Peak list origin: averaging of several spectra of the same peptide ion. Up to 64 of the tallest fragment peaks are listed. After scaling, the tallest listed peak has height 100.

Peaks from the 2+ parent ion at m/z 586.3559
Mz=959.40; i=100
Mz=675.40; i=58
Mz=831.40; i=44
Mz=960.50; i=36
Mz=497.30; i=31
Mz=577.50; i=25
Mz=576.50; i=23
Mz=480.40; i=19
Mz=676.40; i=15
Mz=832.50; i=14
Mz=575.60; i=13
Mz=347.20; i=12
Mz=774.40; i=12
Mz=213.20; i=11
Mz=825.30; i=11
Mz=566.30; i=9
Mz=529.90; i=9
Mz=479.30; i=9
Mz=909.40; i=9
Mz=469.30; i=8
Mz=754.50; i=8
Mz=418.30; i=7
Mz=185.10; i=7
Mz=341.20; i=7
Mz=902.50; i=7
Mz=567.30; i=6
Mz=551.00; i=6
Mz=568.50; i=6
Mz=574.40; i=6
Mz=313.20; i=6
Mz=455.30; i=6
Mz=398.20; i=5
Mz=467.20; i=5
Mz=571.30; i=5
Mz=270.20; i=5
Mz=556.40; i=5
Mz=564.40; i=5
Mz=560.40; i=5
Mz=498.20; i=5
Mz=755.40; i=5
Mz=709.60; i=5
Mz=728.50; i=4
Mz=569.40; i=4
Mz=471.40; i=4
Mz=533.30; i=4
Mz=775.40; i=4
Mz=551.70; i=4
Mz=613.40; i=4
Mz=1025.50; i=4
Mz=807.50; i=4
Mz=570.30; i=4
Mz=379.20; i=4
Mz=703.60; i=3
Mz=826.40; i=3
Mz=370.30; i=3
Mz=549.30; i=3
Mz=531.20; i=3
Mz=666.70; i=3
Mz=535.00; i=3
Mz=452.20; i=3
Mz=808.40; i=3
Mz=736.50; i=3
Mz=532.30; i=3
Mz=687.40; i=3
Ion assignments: [(347.20, "y(3) +SIK"), (418.30, "y(4) +A"), (531.20, "y(5) +L"), (675.40, "y(7) +SG"), (774.40, "y(8) +V"), (831.40, "y(9) +G"), (902.50, "y(10) +A"), (959.40, "y(11) +G"), (480.40, "y(11)(2+)"), (529.90, "y(12)(2+) +V"), (213.20, "b(2) +IV"), (270.20, "b(3) +G"), (341.20, "b(4) +A"), (398.20, "b(5) +G"), (497.30, "b(6) +V"), (754.50, "b(9) +SGL"), (825.30, "b(10) +A"), (1025.50, "b(12) +SI"), (571.30, "y(6)-NH3"), (479.30, "b(6)-H2O"), (566.30, "b(7)-H2O"), (736.50, "b(9)-H2O"), (807.50, "b(10)-H2O"), (185.10, "a(2)"), (313.20, "a(4)"), (370.30, "a(5)"), (469.30, "a(6)"), (577.50, "prec-H2O(2+)"), (498.20, "b(6) M+1"), (676.40, "y(7) M+1"), (755.40, "b(9) M+1"), (775.40, "y(8) M+1"), (826.40, "b(10) M+1"), (832.50, "y(9) M+1"), (960.50, "y(11) M+1")]
Candidate sequences:
- IVGAGVSGLASIK (very high, 99%)
Modified residues: none
Matched intensity: 77%
Order not fixed by the main ion series: S7-G8, S11-I12

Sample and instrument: The sample under study is from Rattus norvegicus. MS2 fragmentation method: CID. Fragment tolerance: 0.5 m/z.